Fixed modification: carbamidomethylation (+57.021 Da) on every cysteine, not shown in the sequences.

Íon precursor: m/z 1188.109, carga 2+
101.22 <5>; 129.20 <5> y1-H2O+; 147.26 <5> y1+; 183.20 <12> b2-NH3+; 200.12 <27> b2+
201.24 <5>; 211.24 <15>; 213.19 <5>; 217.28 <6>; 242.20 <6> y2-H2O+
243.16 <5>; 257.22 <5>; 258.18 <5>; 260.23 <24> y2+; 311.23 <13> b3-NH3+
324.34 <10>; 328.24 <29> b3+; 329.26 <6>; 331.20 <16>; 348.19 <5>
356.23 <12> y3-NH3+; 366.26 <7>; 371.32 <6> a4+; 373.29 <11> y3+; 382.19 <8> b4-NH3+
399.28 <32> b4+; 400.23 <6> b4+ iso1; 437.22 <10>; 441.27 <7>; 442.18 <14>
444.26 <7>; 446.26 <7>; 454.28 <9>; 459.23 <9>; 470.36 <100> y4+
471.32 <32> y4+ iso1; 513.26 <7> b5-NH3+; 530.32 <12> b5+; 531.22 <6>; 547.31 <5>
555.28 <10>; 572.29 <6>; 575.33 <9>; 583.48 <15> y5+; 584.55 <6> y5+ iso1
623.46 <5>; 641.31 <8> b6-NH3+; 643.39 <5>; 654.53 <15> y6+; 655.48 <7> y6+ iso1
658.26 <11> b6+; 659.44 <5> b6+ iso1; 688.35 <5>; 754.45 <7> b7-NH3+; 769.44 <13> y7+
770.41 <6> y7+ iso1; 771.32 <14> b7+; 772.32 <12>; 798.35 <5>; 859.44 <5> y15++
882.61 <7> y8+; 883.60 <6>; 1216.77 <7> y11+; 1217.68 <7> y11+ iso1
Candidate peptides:
1. AQQAMQLMQEGNYIDALPLLK, very high
Modifications: none; Formula: C104H171N27O32S2; Intensity explained: 67%; Bonds covered: 15 of 20; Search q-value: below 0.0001; Neutral mass: 2374.203 Da; Stretches of unproven order: A1-Q2, M8-E10, G11-Y13

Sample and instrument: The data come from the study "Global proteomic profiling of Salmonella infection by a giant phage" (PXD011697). Conditions of this sample: organism: Salmonella enterica serovar Typhimurium; material: cells; medium: M9CA medium with glucose. Digestion of the proteins employed trypsin. Acquired on Orbitrap Fusion Lumos. Fragment tolerance: 0.5 m/z.